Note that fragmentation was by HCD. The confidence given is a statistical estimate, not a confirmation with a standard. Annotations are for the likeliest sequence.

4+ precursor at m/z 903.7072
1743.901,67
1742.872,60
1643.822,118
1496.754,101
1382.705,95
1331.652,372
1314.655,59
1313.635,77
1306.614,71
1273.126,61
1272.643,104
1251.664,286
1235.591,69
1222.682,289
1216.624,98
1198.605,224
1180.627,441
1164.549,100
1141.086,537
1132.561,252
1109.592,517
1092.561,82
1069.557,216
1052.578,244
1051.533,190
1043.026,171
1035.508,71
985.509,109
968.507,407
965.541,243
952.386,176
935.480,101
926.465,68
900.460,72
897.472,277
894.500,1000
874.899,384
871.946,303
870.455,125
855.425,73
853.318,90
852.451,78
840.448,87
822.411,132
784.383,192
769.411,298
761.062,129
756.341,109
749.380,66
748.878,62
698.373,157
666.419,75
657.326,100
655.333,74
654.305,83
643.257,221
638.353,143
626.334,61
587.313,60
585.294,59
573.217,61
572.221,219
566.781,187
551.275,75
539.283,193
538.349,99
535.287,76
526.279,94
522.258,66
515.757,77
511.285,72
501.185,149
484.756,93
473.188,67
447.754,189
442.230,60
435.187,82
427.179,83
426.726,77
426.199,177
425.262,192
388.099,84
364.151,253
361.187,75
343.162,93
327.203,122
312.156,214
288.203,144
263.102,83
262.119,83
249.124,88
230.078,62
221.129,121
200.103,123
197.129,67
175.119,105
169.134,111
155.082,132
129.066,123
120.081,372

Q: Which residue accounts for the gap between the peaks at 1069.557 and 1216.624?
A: The gap amounts to 147.067; the matching residue is phenylalanine (F) at residue mass 147.068.

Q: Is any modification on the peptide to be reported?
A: The answer is no.

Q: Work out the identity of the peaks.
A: y1 +R (175.119), y2 +L (288.203), y3 +H (425.262), y4 +L (538.349), y7 +PMQ (894.500), y7++ (447.754), y8 +A (965.541), y9 +S (1052.578), y10 +G (1109.592), y11 +A (1180.627), y12 +A (1251.664), y12++ (626.334), y13 +M (1382.705), y14 +N (1496.754), y14++ (748.878), y15 +F (1643.822), y15++ (822.411), y16 +V (1742.872), y16++ (871.946), y18++ +NI (985.509), y19++ +D (1043.026), y20++ +V (1092.561), y21++ +P (1141.086), y21+++ (761.062), y22++ +D (1198.605), b2 +GA (129.066), b3 +A (200.103), b8 (784.383), b9 +L (897.472), b10 +A (968.507), b10++ (484.756), b11 +T (1069.557), b11++ (535.287), b12 +F (1216.624), b13 +D (1331.652), y21-NH3++ (1132.561), b11-H2O (1051.533), b11-H2O++ (526.279), b13-H2O (1313.635), b13-H2O++ (657.326), b18-H2O++ (926.465), int(PV-CO) (169.134), int(PV) (197.129), int(TF-CO) (221.129), int(DN) (230.078), int(TF) (249.124), int(FN) (262.119), int(FD) (263.102), int(DPV) (312.156), int(PTK) (327.203), int(DNI) (343.162), int(VFN) (361.187), int(TFD) (364.151), int(PVDN) (426.199), int(ATFD) (435.187), int(VDNI) (442.230), int(PVDNI) (539.283), int(PVDNIV) (638.353), int(PTKEEL) (698.373), immonium F (120.081), y14++ iso1 (749.380)

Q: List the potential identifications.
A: GAAPTKEELATFDPVDNIVFNMAAGSAPMQLHLR [very strong, 99%]

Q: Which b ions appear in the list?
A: b2, b3, b8, b9, b10, b11, b12 and b13.

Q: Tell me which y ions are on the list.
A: y1, y2, y3, y4, y7, y8, y9, y10, y11, y12, y13, y14, y15, y16, y18, y19, y20, y21 and y22.

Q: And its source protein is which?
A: Apolipoprotein M (APOM, O95445), residues 52 to 85.